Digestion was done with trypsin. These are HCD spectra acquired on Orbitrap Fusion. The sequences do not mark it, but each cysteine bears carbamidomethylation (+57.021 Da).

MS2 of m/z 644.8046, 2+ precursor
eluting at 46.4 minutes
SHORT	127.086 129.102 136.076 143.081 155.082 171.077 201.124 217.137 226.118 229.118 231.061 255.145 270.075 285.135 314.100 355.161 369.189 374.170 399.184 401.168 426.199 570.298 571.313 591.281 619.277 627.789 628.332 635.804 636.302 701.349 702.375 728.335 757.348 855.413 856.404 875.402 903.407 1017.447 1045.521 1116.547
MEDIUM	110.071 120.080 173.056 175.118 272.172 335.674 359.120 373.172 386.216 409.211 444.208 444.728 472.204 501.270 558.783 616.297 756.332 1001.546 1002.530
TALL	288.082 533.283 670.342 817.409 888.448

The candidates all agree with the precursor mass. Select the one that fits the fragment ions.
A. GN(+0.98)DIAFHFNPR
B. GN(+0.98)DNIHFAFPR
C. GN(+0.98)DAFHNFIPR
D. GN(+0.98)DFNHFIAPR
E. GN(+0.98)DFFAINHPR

Select A (GN(+0.98)DIAFHFNPR). Matched b and y ions per candidate: 22 for A, 10 for B, 11 for C, 10 for D and 10 for E.

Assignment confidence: 0.99
Ion assignments: 110.071 -> imm H, 120.080 -> imm F, 173.056 -> b2+, 175.118 -> y1+, 201.124 -> internal DI-CO, 229.118 -> internal DI, 231.061 -> internal N(+0.98)D, 255.145 -> y2-NH3+, 270.075 -> b3-H2O+, 272.172 -> y2+, 285.135 -> internal FH, 288.082 -> b3+, 335.674 -> y5++, 369.189 -> y3-NH3+, 373.172 -> a4+, 386.216 -> y3+, 401.168 -> b4+, 409.211 -> y6++, 444.208 -> a5+, 444.728 -> y7++, 472.204 -> b5+, 501.270 -> y8++, 533.283 -> y4+, 558.783 -> y9++, 591.281 -> a6+, 616.297 -> y10++, 619.277 -> b6+, 635.804 -> precursor-H2O++, 636.302 -> precursor-NH3++, 670.342 -> y5+, 728.335 -> a7+, 756.332 -> b7+, 817.409 -> y6+, 875.402 -> a8+, 888.448 -> y7+, 903.407 -> b8+, 1017.447 -> b9+, 1116.547 -> y9+